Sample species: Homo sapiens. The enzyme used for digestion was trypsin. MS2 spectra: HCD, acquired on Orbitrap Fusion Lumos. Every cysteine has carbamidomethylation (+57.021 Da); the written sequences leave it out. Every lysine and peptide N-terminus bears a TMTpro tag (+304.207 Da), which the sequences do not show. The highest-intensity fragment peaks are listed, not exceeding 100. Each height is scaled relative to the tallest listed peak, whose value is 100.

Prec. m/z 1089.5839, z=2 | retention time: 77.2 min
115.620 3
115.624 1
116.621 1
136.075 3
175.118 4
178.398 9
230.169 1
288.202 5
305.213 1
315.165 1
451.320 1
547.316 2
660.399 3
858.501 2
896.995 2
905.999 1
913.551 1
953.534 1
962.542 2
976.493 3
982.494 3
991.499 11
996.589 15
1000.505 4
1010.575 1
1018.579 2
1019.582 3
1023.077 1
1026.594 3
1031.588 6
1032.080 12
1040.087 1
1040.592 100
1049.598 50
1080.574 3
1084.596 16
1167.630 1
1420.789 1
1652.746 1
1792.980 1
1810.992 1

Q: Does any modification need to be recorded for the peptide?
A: Modified: yes (phosphorylation on T6).

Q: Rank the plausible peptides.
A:
#1 NQIPRT[Phospho]PENLITEIR: 99%

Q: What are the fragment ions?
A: 175.12 y1; 288.20 y2; 858.50 y7; 1084.60 y9; 547.32 b2; 660.40 b3; 913.55 b5; 1167.63 y10-H3PO4; 1420.79 y12-H3PO4; 996.59 b6-H3PO4; 1792.98 b13-H3PO4; 897.00 b13-H3PO4²⁺; 953.53 b14-H3PO4²⁺; 1040.59 parent-H3PO4²⁺; 1080.57 parent-H2O²⁺; 305.21 cleaved tag